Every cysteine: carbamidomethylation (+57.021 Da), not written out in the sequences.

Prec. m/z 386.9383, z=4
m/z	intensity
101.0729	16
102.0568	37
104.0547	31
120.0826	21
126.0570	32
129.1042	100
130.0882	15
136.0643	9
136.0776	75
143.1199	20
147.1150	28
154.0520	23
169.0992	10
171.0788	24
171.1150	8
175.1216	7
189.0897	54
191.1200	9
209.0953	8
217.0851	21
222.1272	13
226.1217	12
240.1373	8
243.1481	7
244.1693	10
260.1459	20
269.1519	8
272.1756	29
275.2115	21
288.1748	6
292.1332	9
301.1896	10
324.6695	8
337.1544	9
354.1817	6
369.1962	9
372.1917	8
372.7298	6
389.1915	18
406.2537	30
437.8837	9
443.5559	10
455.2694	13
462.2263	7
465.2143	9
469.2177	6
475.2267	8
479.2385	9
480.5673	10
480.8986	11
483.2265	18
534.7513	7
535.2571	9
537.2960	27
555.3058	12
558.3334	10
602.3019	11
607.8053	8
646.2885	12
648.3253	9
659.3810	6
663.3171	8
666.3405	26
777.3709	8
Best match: SENKEYQEMMKK
Posterior probability: 99%
Mods: none
Precursor mass error: +14.9 ppm
Intensity explained: 56%
Bonds covered: 8 of 11
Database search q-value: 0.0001
From protein: Extracellular electron transfer flavoprotein PplA (pplA, A0AAW9K6Z1)
Location: 232-243
Taxon: Carnobacterium maltaromaticum
Residues the ladder does not order: S1-E2, K4-E5, Y6-Q7
Interpreted peaks: 101.0729: imm Q, 102.0568: imm E, 104.0547: imm M, 129.1042: y1-H2O, 130.0882: y1-NH3, 136.0776: imm Y, 147.1150: y1, 189.0897: a2, 217.0851: b2, 269.1519: y4++, 275.2115: y2, 324.6695: y5-H2O++, 354.1817: int ENK-H2O, 372.1917: int ENK, 389.1915: y6-NH3++, 406.2537: y3, 443.5559: y10+++, 479.2385: y7++, 534.7513: y8-H2O++, 535.2571: int NKEY, 537.2960: y4, 607.8053: y9++, 648.3253: y5-H2O, 666.3405: y5, 777.3709: y6-NH3

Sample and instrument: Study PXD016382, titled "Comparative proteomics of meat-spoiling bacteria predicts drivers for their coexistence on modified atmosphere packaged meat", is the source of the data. Experimental condition: material: bacterial cells; medium: meat simulation medium; time: exponential growth phase. The digestion used trypsin. Acquisition details: instrument Q Exactive HF-X, fragmentation HCD.